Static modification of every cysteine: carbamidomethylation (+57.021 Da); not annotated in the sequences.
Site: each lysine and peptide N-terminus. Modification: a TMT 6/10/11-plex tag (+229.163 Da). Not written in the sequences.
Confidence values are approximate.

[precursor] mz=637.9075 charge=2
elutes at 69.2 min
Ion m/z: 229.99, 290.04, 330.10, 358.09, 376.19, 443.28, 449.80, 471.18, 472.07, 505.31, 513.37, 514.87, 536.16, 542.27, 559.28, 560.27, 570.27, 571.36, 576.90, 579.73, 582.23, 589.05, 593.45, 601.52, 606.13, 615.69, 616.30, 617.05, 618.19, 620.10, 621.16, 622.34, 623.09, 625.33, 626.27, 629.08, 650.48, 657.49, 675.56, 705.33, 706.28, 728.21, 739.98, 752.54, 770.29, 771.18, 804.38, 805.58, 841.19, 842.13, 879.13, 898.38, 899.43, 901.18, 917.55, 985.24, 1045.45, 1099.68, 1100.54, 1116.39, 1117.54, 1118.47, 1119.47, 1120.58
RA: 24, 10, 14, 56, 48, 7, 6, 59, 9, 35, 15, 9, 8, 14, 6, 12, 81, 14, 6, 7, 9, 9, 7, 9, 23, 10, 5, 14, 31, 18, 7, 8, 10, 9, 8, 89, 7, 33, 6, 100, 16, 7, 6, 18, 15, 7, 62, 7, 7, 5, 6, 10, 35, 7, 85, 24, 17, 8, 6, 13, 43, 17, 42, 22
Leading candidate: QLVSIEK
Confidence: 99%
Modifications: only the fixed ones
Elemental formula: C52[13C]8H105N11[15N]2O16
Calculated mass: 1273.8011 Da
Explained intensity: 59%
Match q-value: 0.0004
Protein match: Endoplasmic reticulum aminopeptidase 1 (Erap1, Q9EQH2)
Organism: Mus musculus
Specificity: one end was not made by the enzyme
What each peak is:
330.10  a1
358.09  b1
376.19  y1
443.28  a2
471.18  b2
472.07  b2 iso1
505.31  y2
542.27  a3
570.27  b3
571.36  b3 iso1
618.19  y3
629.08  prec-H2O 2+
705.33  y4
706.28  y4 iso1
770.29  b5
771.18  b5 iso1
804.38  y5
805.58  y5 iso1
899.43  b6
917.55  y6

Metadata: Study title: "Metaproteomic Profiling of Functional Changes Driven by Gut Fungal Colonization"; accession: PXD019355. Biological source: Mus musculus. Sample conditions: material: jejunal tissue. The peptides come from proteins digested with trypsin. Instrument: Orbitrap Fusion Lumos, CID. Expect fragment mass errors of up to 0.5 m/z.